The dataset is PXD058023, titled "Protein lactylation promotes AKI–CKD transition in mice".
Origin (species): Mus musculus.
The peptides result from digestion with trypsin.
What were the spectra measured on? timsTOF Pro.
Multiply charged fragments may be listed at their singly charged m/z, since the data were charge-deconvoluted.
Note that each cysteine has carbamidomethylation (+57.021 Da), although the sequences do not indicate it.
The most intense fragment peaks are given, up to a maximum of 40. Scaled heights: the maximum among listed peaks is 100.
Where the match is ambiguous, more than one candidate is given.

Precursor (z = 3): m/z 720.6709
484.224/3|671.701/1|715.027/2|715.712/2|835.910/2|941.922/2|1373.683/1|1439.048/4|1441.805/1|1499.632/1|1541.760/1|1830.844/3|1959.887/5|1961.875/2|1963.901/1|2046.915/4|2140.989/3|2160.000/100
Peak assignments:
mz,ion
1541.760,y12
835.910,y13^2 +E
1830.844,y14 +C
1959.887,y15 +E
2046.915,y16 +S
2160.000,precursor
Putative peptide: ISECEAVHPVK(+86.04)NWMDMK
Match confidence: long shot
Alternative assignments: ISECEAVHPVKNWMDMK(+86.04) [long shot]
The fragments leave the site open.